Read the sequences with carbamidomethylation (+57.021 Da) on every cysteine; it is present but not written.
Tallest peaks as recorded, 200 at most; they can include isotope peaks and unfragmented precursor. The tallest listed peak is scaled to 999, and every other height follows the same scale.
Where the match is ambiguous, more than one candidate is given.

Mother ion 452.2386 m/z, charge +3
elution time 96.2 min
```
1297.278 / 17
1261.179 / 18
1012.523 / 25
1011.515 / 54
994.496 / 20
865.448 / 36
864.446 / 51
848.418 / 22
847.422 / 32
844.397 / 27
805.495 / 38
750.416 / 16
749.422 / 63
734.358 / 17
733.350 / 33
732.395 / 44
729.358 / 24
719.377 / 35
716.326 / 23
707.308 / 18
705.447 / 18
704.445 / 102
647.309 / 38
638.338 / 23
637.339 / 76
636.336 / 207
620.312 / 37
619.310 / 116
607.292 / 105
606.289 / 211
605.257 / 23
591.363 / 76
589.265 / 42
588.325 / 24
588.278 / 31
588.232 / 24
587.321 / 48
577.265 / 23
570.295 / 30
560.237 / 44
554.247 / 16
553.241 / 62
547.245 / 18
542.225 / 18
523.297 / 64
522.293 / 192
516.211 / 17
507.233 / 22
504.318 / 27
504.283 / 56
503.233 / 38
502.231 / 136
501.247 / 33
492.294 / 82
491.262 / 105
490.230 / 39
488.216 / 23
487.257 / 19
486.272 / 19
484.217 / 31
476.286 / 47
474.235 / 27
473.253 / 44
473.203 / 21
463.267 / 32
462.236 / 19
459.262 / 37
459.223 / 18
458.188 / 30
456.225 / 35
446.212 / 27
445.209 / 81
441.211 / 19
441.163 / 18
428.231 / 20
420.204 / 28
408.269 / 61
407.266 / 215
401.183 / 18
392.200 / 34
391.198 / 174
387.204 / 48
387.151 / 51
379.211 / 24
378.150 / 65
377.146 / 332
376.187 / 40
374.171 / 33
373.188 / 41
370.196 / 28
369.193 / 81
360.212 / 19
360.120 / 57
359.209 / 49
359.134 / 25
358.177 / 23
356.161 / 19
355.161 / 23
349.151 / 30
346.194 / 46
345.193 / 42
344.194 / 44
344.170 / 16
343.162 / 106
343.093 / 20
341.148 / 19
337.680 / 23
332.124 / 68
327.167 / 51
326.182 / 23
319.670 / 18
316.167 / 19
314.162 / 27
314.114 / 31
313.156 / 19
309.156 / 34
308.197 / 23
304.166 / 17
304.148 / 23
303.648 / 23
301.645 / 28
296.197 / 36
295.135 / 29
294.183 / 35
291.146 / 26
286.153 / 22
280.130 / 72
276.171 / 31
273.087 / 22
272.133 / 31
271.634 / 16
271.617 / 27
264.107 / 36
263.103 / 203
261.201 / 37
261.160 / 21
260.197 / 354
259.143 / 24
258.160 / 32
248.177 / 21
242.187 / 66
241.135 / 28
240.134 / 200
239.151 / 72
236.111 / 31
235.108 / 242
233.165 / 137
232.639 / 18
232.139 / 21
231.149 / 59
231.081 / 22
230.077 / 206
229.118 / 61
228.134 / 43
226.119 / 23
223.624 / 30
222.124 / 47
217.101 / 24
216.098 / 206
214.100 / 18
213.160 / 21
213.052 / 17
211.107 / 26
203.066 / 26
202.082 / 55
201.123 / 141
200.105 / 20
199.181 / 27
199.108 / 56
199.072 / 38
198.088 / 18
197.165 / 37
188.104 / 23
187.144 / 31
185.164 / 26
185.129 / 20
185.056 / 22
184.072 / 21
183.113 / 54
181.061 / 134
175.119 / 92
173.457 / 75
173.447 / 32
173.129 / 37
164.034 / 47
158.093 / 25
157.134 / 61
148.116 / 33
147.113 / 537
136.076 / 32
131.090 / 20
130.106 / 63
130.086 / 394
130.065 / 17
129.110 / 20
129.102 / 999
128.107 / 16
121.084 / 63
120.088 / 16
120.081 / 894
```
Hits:
1. SQKFDLNDFLK | 99%
Modifications: none
Elemental formula: C62H95N15O19
Mass error: +0.8 ppm
Explained intensity: 63%
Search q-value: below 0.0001
Precursor neutral mass: 1353.694 Da
Stretches of unproven order: S1-Q2
Interpreted peaks: immonium F 120.081, immonium F isotope 121.084, y1-H2O 129.102, y1-NH3 130.086, y1-NH3 isotope 131.090, y1 147.113, y1 isotope 148.116, a2 188.104, b2-H2O 198.088, b2-NH3 199.072, internal DL-CO 201.123, internal ND-CO 202.082, b2 216.098, b2 isotope 217.101, internal LN 228.134, internal DL 229.118, internal ND 230.077, internal ND isotope 231.081, internal FL-CO 233.165, internal FD-CO 235.108, internal FD-CO isotope 236.111, y2-H2O 242.187, internal KF-CO 248.177, y2 260.197, internal FL 261.160, y2 isotope 261.201, internal FD 263.103, internal FD isotope 264.107, internal KF 276.171, b5-NH3^2+ 295.135, b5^2+ 303.648, b3-H2O 326.182, b3-NH3 327.167, internal DLN 343.162, b3 344.194, internal FDL 376.187, internal NDF 377.146, internal NDF isotope 378.150, internal KFD 391.198, internal KFD isotope 392.200, y3 407.266, y3 isotope 408.269, internal DLND 458.188, a4 463.267, b4-H2O 473.253, b4-NH3 474.235, internal FDLN 490.230, b4 491.262, y4-H2O 504.283, y4 522.293, y4 isotope 523.297, b5-H2O 588.278, b5-NH3 589.265, b5 606.289, b5 isotope 607.292, y5-NH3 619.310, y5-NH3 isotope 620.312, y5 636.336, y5 isotope 637.339, y5 2nd isotope 638.338, b6 719.377, y6-NH3 732.395, y6 749.422, y7-NH3 847.422, y7 864.446, y7 isotope 865.448, y8-NH3 994.496, y8 1011.515, y8 isotope 1012.523

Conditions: This sample is of Fusobacterium nucleatum subsp. nucleatum ATCC 23726 origin. Sample details: strain: ATCC 23726; material: cells; genome: NZ_CP028109.1. enzyme=trypsin. Spectra from Orbitrap Fusion, fragmentation method HCD.